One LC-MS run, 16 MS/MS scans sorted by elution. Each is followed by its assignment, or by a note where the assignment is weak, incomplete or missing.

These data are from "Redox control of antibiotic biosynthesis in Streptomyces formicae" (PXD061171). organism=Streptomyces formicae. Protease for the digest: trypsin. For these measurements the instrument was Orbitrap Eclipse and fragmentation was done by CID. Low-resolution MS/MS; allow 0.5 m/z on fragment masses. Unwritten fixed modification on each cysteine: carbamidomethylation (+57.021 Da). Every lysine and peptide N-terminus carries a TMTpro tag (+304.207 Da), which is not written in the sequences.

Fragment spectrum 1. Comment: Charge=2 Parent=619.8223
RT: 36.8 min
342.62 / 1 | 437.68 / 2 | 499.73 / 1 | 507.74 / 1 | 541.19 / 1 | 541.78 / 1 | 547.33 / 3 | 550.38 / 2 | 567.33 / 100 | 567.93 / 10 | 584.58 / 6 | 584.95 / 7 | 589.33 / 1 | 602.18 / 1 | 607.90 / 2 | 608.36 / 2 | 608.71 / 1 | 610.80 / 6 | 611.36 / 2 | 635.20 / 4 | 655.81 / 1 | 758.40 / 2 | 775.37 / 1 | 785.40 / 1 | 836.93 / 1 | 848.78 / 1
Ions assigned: no assignments
Putative IDs: no confident match

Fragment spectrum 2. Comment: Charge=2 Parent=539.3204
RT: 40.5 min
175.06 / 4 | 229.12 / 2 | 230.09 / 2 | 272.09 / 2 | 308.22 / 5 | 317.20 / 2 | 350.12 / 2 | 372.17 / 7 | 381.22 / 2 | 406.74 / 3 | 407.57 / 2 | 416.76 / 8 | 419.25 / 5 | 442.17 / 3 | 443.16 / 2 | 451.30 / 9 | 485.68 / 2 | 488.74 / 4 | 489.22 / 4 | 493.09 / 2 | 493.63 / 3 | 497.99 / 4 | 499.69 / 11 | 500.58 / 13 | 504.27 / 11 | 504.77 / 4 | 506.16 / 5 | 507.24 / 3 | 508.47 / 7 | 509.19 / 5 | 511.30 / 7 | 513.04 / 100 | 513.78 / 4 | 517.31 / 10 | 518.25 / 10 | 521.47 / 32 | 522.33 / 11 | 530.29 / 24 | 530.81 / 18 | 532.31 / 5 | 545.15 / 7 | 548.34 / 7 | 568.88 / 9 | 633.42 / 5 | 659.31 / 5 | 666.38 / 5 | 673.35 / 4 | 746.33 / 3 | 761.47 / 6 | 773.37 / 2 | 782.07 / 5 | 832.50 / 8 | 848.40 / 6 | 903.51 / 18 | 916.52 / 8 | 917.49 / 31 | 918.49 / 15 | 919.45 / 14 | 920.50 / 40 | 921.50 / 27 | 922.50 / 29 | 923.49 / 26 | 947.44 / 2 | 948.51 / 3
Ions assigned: no assignments
Putative IDs: none found

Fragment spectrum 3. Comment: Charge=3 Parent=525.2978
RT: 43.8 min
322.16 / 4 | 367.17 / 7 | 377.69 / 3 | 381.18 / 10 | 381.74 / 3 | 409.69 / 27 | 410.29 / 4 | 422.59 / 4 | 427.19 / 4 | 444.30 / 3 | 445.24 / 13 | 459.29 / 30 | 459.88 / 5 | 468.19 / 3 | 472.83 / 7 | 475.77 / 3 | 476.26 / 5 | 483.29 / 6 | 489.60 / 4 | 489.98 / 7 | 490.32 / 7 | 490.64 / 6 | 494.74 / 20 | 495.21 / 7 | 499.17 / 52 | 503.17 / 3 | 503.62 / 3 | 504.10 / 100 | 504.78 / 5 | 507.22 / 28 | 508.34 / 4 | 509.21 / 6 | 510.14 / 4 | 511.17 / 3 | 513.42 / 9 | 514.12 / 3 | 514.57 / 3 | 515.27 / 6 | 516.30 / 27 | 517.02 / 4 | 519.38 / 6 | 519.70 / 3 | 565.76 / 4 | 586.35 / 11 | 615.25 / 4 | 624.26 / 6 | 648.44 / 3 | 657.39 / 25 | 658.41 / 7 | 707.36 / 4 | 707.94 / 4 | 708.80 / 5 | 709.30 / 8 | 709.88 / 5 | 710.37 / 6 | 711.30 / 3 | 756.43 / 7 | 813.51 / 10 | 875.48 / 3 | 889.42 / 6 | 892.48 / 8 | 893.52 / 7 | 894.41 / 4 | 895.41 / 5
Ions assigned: 381.18 is b4++ | 409.69 is b5++ | 444.30 is y4 | 459.29 is b6++ or b2-H2O | 475.77 is y10++ | 494.74 is b7++ | 515.27 is y5 | 586.35 is y6 | 624.26 is b3 | 657.39 is y7 | 658.41 is y7 13C | 756.43 is y8 | 813.51 is y9
Putative IDs:
  TAM(+15.99)HGVAAAVVAR (0.98)
Chemical formula: C61[13C]7H117N19[15N]2O19S; Calculated mass: 1572.8731 Da; Matched intensity: 27%; Source protein: Cys-tRNA(Pro) deacylase YbaK (KY5_7030, A0A291QKF2)

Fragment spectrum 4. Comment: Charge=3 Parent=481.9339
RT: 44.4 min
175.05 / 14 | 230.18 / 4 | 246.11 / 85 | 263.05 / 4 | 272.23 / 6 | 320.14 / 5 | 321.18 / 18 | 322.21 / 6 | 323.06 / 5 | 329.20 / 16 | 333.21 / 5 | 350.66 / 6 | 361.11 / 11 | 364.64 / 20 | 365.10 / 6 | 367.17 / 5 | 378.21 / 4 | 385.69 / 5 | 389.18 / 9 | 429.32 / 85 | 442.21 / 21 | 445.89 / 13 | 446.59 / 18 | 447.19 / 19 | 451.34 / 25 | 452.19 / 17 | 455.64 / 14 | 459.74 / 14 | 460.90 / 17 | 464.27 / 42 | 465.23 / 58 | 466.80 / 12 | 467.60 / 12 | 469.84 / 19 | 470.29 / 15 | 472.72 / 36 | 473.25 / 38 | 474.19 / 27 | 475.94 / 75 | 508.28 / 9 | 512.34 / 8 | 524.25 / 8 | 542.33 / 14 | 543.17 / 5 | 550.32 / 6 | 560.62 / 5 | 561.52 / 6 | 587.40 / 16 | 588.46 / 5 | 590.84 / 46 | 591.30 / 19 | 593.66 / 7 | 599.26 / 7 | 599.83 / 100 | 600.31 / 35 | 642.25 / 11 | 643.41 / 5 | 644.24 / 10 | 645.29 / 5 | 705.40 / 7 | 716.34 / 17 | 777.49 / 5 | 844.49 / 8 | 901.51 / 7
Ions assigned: no assignments
Putative IDs: no confident match

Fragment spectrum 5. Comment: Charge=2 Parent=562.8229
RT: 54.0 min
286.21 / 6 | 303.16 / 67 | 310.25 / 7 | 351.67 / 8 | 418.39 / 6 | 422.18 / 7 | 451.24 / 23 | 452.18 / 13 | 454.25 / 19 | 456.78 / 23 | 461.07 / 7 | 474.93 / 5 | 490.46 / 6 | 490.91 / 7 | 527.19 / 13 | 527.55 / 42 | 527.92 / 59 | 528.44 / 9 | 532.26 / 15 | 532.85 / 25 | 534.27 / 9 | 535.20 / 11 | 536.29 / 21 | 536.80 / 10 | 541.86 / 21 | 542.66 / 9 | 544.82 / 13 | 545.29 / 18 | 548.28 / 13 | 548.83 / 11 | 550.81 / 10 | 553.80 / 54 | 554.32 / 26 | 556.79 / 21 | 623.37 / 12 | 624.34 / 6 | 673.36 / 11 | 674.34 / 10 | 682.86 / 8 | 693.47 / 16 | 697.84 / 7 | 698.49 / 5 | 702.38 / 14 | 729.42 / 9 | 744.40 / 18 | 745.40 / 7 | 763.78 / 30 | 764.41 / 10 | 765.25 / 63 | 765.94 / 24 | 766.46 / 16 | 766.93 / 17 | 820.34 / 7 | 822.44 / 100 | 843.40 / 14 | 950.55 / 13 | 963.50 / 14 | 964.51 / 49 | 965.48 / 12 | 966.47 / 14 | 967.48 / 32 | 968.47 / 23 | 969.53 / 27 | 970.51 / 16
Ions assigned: no assignments
Putative IDs: no peptide assigned

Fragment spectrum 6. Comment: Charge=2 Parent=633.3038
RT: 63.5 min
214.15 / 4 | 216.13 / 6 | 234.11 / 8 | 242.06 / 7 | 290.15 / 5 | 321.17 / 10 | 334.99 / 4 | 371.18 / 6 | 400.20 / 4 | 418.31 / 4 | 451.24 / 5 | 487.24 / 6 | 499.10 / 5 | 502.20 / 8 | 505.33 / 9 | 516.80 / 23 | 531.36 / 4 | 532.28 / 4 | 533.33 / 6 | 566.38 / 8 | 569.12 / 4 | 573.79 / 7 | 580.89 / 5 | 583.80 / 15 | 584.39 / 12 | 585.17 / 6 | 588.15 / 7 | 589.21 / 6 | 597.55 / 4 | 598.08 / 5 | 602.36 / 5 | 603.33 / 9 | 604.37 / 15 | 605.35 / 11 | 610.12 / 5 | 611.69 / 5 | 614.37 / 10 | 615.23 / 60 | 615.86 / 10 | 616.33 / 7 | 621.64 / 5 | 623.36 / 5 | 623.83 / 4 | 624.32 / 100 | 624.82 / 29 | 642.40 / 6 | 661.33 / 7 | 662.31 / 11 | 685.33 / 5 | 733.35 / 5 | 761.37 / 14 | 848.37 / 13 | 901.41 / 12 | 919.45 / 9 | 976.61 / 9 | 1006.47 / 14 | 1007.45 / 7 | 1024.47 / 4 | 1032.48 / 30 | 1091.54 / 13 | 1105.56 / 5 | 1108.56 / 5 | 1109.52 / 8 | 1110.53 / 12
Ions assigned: no assignments
Putative IDs: none found

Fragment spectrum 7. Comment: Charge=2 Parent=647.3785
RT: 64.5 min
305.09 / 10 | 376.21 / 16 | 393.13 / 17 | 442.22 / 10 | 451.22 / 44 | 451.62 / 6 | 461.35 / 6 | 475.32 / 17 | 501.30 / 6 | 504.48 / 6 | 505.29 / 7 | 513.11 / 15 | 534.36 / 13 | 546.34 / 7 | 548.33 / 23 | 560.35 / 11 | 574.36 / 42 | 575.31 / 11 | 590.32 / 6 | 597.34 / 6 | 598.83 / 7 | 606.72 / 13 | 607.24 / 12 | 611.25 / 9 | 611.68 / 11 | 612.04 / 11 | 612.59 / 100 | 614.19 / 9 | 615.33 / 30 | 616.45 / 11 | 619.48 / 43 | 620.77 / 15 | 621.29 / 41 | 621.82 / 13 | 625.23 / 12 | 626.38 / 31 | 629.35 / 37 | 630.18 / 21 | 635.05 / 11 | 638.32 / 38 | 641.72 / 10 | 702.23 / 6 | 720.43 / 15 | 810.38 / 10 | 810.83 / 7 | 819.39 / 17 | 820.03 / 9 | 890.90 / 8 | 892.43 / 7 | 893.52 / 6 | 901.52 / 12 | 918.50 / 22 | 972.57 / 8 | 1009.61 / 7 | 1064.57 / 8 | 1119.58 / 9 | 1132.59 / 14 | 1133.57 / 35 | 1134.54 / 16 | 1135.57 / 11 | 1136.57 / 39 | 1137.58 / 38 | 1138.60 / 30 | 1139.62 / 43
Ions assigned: 305.09 is y2-NH3 | 376.21 is b1 | 393.13 is y3 | 475.32 is b2 | 505.29 is y4-NH3 | 546.34 is a3 | 574.36 is b3 | 575.31 is b3 13C | 638.32 is p-H2O++ | 702.23 is y6-H2O | 720.43 is y6 | 819.39 is y7 | 901.52 is b6 | 918.50 is y8 | 972.57 is b7 | 1119.58 is b8
Putative IDs:
  AVVPTEAFR (0.90)
Chemical formula: C53[13C]7H97N13[15N]2O16; Calculated mass: 1292.7413 Da; Matched intensity: 22%; Source protein: Transcriptional regulator, MarR family (KY5_3610, A0A291QAQ1)

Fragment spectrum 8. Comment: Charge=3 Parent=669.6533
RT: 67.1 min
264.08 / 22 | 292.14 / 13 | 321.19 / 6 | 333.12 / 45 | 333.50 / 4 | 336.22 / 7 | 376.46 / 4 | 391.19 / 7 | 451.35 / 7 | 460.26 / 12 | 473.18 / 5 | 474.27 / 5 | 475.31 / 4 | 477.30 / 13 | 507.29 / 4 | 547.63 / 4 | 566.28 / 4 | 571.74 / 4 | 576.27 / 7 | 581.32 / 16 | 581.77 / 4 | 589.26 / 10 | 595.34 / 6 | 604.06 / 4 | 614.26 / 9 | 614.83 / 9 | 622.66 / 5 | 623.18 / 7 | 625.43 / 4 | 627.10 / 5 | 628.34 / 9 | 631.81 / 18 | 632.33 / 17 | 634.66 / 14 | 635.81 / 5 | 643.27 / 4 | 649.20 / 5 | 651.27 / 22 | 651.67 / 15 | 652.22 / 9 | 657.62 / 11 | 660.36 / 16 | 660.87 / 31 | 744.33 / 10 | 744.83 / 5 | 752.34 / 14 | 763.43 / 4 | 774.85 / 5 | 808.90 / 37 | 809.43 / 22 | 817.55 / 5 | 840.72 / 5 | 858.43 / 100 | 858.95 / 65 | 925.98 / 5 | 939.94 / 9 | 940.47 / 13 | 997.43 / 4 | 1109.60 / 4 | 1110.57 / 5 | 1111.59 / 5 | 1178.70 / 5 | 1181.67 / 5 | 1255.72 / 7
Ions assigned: no assignments
Putative IDs: not identified

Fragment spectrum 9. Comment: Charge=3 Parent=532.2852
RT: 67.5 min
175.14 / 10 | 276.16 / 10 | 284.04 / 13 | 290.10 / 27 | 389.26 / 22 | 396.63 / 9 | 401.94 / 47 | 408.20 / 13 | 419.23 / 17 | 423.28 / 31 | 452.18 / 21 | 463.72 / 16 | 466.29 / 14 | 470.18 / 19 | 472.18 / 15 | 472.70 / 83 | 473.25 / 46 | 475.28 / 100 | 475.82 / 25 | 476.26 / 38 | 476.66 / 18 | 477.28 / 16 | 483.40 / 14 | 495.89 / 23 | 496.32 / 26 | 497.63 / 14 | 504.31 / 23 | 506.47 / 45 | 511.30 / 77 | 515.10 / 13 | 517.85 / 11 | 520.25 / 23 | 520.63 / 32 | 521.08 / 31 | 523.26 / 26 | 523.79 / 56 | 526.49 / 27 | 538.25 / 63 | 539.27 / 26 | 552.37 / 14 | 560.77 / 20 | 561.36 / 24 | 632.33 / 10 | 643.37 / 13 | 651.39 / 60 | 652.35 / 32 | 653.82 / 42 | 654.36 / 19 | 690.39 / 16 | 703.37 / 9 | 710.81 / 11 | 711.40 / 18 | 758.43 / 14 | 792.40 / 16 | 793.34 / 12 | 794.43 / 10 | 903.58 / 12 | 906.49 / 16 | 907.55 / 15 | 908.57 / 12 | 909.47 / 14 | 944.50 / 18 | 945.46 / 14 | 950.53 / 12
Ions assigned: no assignments
Putative IDs: not identified

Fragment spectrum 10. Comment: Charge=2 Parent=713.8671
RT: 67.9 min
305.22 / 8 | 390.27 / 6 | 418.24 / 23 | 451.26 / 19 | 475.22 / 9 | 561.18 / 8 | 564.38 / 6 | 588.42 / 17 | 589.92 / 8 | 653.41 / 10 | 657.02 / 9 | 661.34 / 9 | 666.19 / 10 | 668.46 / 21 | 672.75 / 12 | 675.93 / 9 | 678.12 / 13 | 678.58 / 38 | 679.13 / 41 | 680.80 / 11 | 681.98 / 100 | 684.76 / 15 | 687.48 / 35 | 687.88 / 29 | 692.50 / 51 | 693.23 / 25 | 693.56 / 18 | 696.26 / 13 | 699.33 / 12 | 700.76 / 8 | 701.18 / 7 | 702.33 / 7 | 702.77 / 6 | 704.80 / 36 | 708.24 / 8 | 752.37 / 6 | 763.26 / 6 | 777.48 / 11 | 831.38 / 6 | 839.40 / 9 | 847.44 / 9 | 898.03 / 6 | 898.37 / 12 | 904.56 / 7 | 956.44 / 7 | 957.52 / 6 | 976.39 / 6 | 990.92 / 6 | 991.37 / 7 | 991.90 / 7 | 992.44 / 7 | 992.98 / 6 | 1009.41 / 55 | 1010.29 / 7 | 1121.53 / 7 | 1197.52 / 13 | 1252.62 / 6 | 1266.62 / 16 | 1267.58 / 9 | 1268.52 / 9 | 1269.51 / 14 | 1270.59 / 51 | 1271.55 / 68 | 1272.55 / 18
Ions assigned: 390.27 is a1 | 418.24 is b1 | 475.22 is b2 | 588.42 is b3 | 704.80 is p-H2O++ | 708.24 is y6 | 839.40 is y7 | 847.44 is b6 | 991.37 is y9-H2O | 992.44 is y9-NH3 | 1009.41 is y9 | 1010.29 is y9 13C | 1121.53 is b8 | 1252.62 is b9
Putative IDs:
  IGIMGACNMR (0.90)
Chemical formula: C52[13C]7H104N16[15N]2O16S3; Calculated mass: 1425.7215 Da; Matched intensity: 20%; Source protein: Radical SAM domain protein (KY5_6968c, A0A291QKE9)

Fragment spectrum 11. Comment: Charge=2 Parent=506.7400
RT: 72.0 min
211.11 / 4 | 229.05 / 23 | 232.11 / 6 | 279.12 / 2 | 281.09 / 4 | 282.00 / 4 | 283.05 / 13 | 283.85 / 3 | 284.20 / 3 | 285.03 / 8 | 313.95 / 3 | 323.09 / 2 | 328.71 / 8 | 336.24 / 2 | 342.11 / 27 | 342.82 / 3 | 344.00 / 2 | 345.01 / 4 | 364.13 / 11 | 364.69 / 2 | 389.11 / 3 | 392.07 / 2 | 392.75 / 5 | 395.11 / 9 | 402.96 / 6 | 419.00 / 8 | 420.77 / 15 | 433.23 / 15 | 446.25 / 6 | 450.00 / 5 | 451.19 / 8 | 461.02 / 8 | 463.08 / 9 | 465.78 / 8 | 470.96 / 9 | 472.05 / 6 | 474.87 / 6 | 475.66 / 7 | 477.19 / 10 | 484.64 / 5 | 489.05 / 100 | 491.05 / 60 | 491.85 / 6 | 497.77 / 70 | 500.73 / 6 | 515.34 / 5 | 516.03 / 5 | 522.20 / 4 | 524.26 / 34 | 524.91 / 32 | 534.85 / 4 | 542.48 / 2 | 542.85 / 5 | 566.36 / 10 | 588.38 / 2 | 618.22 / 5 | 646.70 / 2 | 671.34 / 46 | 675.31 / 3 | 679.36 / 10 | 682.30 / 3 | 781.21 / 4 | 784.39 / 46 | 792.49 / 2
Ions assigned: no assignments
Putative IDs: no peptide assigned

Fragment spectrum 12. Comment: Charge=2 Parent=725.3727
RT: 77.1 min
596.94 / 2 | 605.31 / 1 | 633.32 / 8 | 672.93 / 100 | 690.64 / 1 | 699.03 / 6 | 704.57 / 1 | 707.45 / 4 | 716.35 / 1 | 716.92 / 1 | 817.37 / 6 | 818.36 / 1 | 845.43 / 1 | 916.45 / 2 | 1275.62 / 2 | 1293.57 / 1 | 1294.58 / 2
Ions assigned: 605.31 is b2 | 633.32 is y5 | 817.37 is b4 | 818.36 is b4 13C | 916.45 is b5 | 1275.62 is b8
Putative IDs:
  NWPDVPFDR (0.65)

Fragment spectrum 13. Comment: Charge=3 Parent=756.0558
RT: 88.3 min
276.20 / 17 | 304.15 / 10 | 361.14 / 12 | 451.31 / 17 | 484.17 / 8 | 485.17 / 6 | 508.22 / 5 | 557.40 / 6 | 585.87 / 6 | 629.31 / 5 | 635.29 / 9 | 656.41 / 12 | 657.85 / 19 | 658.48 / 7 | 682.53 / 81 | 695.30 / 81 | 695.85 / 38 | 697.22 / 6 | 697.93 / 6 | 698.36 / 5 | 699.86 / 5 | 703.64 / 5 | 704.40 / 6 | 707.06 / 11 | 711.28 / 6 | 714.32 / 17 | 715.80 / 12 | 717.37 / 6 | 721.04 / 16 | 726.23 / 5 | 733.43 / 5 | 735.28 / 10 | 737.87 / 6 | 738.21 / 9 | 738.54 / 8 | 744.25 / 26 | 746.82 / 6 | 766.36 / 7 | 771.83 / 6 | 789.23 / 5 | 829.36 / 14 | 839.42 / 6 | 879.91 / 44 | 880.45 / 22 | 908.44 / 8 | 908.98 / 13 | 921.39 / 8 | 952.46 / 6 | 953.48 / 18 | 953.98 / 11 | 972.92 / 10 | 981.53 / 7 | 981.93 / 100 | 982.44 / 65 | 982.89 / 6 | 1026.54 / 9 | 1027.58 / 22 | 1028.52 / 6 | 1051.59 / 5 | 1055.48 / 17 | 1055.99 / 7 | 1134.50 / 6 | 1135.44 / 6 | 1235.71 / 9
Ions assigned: no assignments
Putative IDs: unidentified

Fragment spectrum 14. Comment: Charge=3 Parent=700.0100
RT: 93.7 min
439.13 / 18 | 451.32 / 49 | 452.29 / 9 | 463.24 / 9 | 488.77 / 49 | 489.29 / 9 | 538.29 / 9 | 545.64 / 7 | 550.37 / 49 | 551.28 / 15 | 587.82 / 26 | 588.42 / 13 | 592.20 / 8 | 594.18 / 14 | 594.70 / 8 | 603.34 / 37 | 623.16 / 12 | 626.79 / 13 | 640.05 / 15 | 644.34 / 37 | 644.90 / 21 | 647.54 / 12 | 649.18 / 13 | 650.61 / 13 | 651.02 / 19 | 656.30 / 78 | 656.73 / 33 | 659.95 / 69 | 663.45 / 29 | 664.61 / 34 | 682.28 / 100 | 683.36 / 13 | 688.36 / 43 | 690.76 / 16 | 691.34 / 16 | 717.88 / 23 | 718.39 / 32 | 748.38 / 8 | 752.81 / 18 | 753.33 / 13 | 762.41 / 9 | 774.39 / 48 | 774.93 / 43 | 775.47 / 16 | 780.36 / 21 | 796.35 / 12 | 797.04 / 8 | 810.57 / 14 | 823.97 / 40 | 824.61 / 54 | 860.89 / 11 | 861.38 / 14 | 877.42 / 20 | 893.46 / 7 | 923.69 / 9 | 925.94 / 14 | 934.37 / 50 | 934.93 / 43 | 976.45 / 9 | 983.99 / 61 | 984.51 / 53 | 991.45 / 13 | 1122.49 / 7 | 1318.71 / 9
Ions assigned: no assignments
Putative IDs: unknown

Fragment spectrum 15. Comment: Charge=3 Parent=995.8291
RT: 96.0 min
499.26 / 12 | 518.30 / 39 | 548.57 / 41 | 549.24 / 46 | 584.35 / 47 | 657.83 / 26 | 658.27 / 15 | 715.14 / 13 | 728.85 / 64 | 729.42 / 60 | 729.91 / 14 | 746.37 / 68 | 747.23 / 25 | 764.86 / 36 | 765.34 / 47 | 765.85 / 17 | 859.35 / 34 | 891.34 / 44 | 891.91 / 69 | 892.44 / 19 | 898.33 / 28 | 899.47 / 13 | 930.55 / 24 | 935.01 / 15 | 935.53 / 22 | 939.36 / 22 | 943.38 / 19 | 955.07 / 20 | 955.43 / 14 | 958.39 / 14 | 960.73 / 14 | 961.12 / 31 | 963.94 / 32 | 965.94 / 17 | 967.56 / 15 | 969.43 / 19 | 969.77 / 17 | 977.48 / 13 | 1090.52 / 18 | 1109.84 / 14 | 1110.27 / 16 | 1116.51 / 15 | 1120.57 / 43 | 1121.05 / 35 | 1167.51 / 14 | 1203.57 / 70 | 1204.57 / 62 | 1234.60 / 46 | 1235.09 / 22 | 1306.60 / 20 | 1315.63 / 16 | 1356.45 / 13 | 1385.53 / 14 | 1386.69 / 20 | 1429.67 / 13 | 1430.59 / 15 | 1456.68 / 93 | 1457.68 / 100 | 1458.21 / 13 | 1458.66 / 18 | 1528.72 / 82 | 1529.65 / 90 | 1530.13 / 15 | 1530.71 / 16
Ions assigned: no assignments
Putative IDs: none found

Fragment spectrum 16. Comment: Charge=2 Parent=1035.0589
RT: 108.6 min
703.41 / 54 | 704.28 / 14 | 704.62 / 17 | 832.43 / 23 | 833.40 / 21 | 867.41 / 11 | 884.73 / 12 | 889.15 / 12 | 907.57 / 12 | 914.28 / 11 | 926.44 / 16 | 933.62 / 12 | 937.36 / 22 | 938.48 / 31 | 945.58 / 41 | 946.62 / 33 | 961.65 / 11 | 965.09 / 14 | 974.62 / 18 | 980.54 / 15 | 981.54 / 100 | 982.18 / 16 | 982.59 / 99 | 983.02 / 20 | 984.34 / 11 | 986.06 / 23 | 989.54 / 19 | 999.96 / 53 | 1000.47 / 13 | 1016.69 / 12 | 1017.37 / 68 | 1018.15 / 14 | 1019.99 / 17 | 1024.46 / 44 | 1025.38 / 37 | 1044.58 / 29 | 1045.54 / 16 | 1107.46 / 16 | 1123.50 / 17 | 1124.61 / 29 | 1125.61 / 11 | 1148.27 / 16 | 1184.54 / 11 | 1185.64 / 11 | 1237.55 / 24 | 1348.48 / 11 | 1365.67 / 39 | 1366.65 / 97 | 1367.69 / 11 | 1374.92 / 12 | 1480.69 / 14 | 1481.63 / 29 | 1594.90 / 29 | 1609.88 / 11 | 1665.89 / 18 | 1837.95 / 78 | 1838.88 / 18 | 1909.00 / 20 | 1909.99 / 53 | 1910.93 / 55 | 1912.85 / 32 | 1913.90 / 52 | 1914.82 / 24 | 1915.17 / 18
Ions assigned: no assignments
Putative IDs: none found